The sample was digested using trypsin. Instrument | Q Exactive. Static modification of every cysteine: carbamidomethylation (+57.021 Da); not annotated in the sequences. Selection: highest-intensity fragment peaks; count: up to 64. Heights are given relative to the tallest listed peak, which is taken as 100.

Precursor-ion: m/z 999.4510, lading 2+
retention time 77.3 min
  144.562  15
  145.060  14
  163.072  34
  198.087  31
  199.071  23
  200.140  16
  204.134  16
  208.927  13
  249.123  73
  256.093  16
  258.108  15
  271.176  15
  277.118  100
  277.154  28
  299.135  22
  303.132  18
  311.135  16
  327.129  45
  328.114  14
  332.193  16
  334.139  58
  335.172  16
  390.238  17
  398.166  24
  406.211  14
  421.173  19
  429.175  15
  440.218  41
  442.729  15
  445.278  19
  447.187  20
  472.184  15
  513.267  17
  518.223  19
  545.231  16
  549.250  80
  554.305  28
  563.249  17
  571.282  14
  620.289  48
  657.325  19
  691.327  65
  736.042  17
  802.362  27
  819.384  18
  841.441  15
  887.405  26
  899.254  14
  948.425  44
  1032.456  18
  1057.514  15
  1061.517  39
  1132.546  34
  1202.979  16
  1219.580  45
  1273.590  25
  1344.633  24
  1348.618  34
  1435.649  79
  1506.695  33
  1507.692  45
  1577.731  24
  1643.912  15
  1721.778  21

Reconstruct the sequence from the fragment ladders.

Precursor at m/z 999.4510 and 2+, hence neutral mass 1996.887 Da.

y ions read from the C-terminal end; the starting point is water plus a proton (19.018):
y2 163.072: +144.054 = a gap that may be G + S (this step gives no order)
y ion 549.250: +386.178 = a gap that this step does not resolve
y ion 620.289: +71.039 = A
y ion 691.327: +71.038 = A
y ion 819.384: +128.057 = Q
y ion 948.425: +129.041 = E
y ion 1061.517: +113.092 = L/I
y ion 1132.546: +71.029 = A
y ion 1219.580: +87.034 = S
y ion 1348.618: +129.038 = E
y ion 1435.649: +87.031 = S
y ion 1506.695: +71.046 = A
y ion 1721.778: +215.083 = a gap that may be N + T, or Q + S (this step gives no order)
Last y ion to MH+: 276.12 = a gap that may be E + F (this step gives no order)

b series, N-terminal residue first, counted from a proton (1.007):
b2 277.118: +276.111 = a gap that may be E + F (this step gives no order)
b3 334.139: +57.021 = G
b4 421.173: +87.034 = S
b6 563.249: +142.076 = a gap consistent with A + A
b ion 1577.731: +1014.482 = a gap that this step does not resolve

Joining the ladders at b 421.173 and y 1506.695: 71.03 = A
Joining the ladders at b 1577.731 and y 549.250: 128.08 = K
Joining the ladders at b 1577.731 and y 163.072: 258.10 = a gap consistent with E + E

Reading, N- to C-terminus: <gap 276.111>GSAASESALEQAAK<gap 258.10><gap 144.054> (unresolved stretches are given as masses). L is written for L/I.

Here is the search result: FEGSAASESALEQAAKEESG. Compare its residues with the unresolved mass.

Gap 276.111 -> FE (276.111)
Gap 258.10 -> EE (258.085)
Gap 144.054 -> SG (144.053)
Its calculated mass is 1996.886 Da, and the precursor gives 1996.887.

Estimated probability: 0.99
Fragment matches:
163.072  y2
549.250  y5
620.289  y6
691.327  y7
819.384  y8
948.425  y9
1061.517  y10
1132.546  y11
1219.580  y12
1348.618  y13
1435.649  y14
1506.695  y15
1721.778  y18
277.118  b2
334.139  b3
421.173  b4
563.249  b6
1577.731  b16
145.060  y2-H2O
802.362  y8-NH3
545.231  b6-H2O
1032.456  b11-H2O
249.123  a2
200.140  int AK
258.108  int EQ
271.176  int AAK
1507.692  y15 isotope